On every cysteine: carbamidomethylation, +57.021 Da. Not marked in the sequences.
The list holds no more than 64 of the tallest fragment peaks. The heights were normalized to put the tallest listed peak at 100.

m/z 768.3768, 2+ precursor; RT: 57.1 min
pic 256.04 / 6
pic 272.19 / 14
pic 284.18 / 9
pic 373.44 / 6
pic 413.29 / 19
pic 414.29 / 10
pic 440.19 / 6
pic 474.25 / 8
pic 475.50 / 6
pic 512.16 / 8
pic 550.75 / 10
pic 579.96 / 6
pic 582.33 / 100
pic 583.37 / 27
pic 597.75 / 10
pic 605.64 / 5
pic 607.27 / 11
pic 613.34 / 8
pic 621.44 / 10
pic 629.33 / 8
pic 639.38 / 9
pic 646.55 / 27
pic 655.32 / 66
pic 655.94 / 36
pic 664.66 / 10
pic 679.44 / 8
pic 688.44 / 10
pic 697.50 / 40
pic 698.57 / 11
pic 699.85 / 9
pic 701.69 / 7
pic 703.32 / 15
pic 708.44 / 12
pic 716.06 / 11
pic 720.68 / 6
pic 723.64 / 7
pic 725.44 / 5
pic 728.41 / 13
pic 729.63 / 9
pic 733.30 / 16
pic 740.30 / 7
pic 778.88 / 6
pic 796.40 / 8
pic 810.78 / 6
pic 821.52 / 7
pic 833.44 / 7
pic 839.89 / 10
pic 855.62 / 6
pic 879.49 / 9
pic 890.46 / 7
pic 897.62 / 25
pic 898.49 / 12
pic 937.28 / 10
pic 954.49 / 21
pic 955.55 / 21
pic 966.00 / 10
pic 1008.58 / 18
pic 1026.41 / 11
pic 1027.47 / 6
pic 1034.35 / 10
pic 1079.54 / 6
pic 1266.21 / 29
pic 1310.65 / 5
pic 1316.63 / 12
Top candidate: PEPWETVDPNVPR - high
Modifications: none
Elemental formula: C69H102N18O22
Theoretical neutral mass: 1534.7416 Da
Matched intensity: 49%
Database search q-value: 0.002
Specificity: one end was not made by the enzyme
Marked peaks:
  272.19 y2 +PR
  582.33 y5 +PNV
  697.50 y6 +D
  796.40 y7 +V
  897.62 y8 +T
  1026.41 y9 +E
  655.32 y11++ +PW
  639.38 b5
  740.30 b6 +T
  954.49 b8 +VD
  679.44 y6-H2O
  879.49 y8-H2O
  1008.58 y9-H2O
  646.55 y11-H2O++
  621.44 b5-H2O
  821.52 b7-H2O
  583.37 y5 isotope
  698.57 y6 isotope
  898.49 y8 isotope
  1027.47 y9 isotope

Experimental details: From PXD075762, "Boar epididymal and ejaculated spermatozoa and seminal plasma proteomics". This sample is of Sus scrofa domesticus origin. Recorded for this sample: strain: Pietrain; material: ejaculated spermatozoa; health: mature fertile; fraction: gel band 19; extract: SDS extraction, SDS-PAGE in-gel tryptic digest. Proteolysis: trypsin. Note that the data were acquired on LTQ Orbitrap Velos with CID fragmentation. Fragment tolerance: 0.5 m/z.